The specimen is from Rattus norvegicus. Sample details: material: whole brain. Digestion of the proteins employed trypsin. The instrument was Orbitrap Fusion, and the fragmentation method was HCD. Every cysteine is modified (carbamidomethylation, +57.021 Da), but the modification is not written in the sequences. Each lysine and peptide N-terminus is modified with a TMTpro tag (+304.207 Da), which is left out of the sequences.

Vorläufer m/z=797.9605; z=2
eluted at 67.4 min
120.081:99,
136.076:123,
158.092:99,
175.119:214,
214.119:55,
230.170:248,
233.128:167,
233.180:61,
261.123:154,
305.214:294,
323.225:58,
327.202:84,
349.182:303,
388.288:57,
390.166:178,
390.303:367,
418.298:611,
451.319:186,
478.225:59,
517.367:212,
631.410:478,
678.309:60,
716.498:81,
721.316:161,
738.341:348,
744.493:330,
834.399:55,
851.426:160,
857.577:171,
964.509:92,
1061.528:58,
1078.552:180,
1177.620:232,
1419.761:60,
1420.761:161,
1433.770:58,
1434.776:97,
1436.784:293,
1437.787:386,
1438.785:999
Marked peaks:
| m/z | ion |
|---|---|
| 175.119 | y(1) +R |
| 349.182 | y(3) +SS |
| 478.225 | y(4) +E |
| 738.341 | y(6) +PY |
| 851.426 | y(7) +L |
| 964.509 | y(8) +I |
| 1078.552 | y(9) +N |
| 1177.620 | y(10) +V |
| 418.298 | b(1) +L |
| 517.367 | b(2) +V |
| 631.410 | b(3) +N |
| 744.493 | b(4) +I |
| 857.577 | b(5) +L |
| 158.092 | y(1)-NH3 |
| 721.316 | y(6)-NH3 |
| 834.399 | y(7)-NH3 |
| 1061.528 | y(9)-NH3 |
| 390.303 | a(1) |
| 716.498 | a(4) |
| 214.119 | int(VN) |
| 233.128 | int(PY-CO) |
| 261.123 | int(PY) |
| 327.202 | int(VNI) |
| 390.166 | int(PYE) |
| 136.076 | Imm-Y |
| 305.214 | whole tag |
Assignment: LVNILPYESSR
Match confidence: high, 99%
Modifications: only the fixed ones; Elemental formula: C66[13C]7H120N16[15N]2O21; Error: +0.8 ppm; Backbone bonds with an ion: 8 of 10